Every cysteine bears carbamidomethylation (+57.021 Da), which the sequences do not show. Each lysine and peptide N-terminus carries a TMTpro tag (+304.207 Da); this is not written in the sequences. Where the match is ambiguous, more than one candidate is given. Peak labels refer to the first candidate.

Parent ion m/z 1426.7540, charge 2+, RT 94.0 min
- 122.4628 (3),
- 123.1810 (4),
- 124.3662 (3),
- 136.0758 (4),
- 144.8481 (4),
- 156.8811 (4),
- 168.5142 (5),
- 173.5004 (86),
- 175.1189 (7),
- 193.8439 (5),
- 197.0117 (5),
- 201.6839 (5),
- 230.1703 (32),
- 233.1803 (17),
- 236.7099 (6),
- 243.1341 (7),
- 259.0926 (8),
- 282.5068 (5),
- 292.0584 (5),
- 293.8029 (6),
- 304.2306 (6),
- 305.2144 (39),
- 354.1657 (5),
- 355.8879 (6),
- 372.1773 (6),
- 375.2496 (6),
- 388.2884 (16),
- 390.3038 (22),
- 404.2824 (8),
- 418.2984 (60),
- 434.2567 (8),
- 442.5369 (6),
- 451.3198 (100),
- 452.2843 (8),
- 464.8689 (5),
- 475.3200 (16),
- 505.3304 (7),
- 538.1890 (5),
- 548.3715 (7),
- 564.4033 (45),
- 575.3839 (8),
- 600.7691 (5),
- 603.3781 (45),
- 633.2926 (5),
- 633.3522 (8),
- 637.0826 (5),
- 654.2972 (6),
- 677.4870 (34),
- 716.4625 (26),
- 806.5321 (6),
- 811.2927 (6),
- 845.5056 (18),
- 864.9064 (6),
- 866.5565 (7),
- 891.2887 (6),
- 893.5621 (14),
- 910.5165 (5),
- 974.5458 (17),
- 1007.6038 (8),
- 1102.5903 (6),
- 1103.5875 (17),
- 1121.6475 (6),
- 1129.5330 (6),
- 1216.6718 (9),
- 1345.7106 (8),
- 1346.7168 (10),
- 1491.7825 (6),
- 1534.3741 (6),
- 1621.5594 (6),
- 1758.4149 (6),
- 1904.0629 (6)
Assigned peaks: 451.3198 y1+, 564.4033 y2+, 677.4870 y3+, 806.5321 y4+, 893.5621 y5+, 1007.6038 y6+, 1121.6475 y7+, 418.2984 b1+, 475.3200 b2+, 603.3781 b3+, 716.4625 b4+, 845.5056 b5+, 974.5458 b6+, 1103.5875 b7+, 1216.6718 b8+, 1345.7106 b9+, 390.3038 a1+, 575.3839 a3+, 243.1341 int(LE), 259.0926 int(EE), 354.1657 int(LEE-H2O), 372.1773 int(LEE), 305.2144 tag ion, 1346.7168 b9+ isotope
Interpretation: LGQLEEELEEEQNNSELLK [confident]
Modifications: only the fixed ones; Elemental formula: C110[13C]14H204N26[15N]4O45; Precursor mass error: -0.5 ppm; Share of listed intensity explained: 57%; Backbone bonds with an ion: 16 of 18; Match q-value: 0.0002; Protein: Myosin heavy chain 14 (Myh14, A0A8I6A9A3); Observed mass: 2851.493 Da; Residues whose order the peaks leave open: E10-Q12

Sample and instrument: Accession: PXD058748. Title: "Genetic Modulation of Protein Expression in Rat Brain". Species: Rattus norvegicus. Sample details: material: whole brain. Proteins were proteolysed with trypsin. Instrument used: Orbitrap Fusion. Fragmentation used: HCD.